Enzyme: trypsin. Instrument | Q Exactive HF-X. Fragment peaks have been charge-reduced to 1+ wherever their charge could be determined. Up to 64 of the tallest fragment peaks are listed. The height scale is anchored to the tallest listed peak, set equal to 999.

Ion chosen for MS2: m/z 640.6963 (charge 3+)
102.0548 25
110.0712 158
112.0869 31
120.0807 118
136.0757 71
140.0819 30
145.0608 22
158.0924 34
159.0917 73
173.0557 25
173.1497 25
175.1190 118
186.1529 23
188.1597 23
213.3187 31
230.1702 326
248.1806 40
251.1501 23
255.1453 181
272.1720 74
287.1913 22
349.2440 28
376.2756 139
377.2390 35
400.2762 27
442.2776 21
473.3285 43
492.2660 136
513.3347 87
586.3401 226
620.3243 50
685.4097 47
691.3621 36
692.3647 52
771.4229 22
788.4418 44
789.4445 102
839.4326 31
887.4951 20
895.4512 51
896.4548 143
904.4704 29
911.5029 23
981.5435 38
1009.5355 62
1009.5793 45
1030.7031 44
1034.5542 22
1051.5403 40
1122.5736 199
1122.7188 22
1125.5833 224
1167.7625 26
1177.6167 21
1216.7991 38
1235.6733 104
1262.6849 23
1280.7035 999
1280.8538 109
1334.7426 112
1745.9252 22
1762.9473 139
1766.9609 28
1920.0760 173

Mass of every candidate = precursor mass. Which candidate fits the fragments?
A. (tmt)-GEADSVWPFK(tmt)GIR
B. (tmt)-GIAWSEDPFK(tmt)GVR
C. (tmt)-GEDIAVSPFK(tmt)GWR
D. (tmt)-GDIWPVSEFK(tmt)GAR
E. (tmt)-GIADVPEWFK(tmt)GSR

The answer is (tmt)-GIADVPEWFK(tmt)GSR, option E. Per candidate, the matched b and y ions number 3 for A, 3 for B, 2 for C, 2 for D and 9 for E.

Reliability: secure
Annotated peaks:
m/z 230.1702: intact tag
m/z 586.3401: b4
m/z 1920.0760: precursor
m/z 120.0807: immonium F
m/z 175.1190: y1
m/z 1334.7426: y9
m/z 1235.6733: y8
m/z 159.0917: immonium W
m/z 685.4097: b5
m/z 1009.5793: y6
m/z 158.0924: y1-17
m/z 112.0869: immonium R-17
m/z 400.2762: b2
m/z 102.0548: immonium E
m/z 911.5029: b7
m/z 287.1913: b1